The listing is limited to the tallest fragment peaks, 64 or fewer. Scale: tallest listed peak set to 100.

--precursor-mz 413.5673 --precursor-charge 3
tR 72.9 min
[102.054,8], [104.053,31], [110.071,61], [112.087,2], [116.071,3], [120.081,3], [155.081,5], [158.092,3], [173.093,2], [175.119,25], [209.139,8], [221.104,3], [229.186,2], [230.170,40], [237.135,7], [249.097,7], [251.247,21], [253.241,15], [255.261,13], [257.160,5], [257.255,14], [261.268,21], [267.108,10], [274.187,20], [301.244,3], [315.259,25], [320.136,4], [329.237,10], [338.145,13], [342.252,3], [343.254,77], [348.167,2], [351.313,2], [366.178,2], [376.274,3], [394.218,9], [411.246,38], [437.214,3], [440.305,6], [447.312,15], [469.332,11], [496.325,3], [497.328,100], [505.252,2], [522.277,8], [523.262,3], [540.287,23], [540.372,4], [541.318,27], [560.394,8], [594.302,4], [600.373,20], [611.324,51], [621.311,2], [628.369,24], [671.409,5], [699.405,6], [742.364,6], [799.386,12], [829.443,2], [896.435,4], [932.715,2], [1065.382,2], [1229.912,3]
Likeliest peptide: [TMT6plex]-LPGMAEHVR
Conf.: 99%
Modifications: a TMT 6/10/11-plex tag on the N-terminus | Precursor error: -0.3 ppm | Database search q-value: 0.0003 | Residues the ladder does not order: none
Peak assignments:
102.054,immonium E
104.053,immonium M
110.071,immonium H
112.087,immonium R-NH3
155.081,int. PG
158.092,y_1-NH3
175.119,y_1
209.139,int. HV-CO
230.170,tag ion
237.135,int. HV
249.097,int. EH-H2O
257.160,y_2-NH3
267.108,int. EH
274.187,y_2
315.259,a_1
320.136,int. AEH-H2O
338.145,int. AEH
343.254,b_1
348.167,int. EHV-H2O
366.178,int. EHV
394.218,y_3-NH3
411.246,y_3
437.214,int. AEHV
440.305,b_2
469.332,a_3
497.328,b_3
522.277,y_4-H2O
523.262,y_4-NH3
540.287,y_4
594.302,y_5-NH3
600.373,a_4
611.324,y_5
628.369,b_4
671.409,a_5
699.405,b_5
742.364,y_6
799.386,y_7
896.435,y_8

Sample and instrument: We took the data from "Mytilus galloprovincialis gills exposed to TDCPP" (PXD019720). Species of origin: Mytilus galloprovincialis. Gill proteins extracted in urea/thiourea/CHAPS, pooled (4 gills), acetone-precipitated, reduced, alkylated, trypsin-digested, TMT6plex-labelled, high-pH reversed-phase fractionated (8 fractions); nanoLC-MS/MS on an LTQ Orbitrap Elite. Recorded for this sample: run type: fraction series; material: gills; mixed conditions: control, solvent control (acetone) and TDCPP 10 µg/L at 7 and 28 days; extract: high pH reversed-phase peptide fraction; fraction: fraction 5. enzyme=trypsin. The mass spectrometer was LTQ Orbitrap Elite.